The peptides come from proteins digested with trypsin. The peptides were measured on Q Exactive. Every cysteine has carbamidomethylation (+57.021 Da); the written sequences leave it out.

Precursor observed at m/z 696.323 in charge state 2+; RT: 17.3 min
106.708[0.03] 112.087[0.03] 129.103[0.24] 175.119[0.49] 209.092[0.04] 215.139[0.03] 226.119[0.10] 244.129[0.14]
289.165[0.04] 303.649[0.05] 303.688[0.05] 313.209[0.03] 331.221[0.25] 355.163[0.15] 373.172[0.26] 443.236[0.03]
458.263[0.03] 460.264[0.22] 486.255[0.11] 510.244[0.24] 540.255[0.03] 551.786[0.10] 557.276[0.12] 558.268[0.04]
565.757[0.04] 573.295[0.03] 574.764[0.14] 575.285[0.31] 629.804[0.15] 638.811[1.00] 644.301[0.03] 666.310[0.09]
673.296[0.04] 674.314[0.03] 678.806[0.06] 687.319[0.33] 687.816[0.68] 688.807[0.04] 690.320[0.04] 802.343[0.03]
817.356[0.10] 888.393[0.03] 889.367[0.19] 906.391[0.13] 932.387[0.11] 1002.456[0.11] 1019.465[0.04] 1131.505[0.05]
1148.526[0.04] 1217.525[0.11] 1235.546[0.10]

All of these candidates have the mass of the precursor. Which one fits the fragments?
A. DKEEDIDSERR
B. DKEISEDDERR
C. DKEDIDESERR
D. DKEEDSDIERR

The answer is DKEISEDDERR, option B. Matched b and y ion counts: 12 for A, 18 for B, 12 for C and 12 for D.

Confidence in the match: confident
Annotated peaks: y1 175.119, y2 331.221, y3 460.264, y4 575.285, y5 690.320, y7 906.391, y8 1019.465, y8^2 510.244, y9 1148.526, y9^2 574.764, y10^2 638.811, b2 244.129, b3 373.172, b4 486.255, b5 573.295, b7 817.356, b8 932.387, b10 1217.525, y2-18 313.209, y3-17 443.236, y4-18 557.276, y4-17 558.268, y5-17 673.296, y6-17 802.343, y7-18 888.393, y7-17 889.367, y8-17 1002.456, y9-17 1131.505, y9-18^2 565.757, y10-18^2 629.804, b2-18 226.119, b3-18 355.163, a4 458.263, p-18^2 687.319, p-17^2 687.816, R-17 immonium 112.087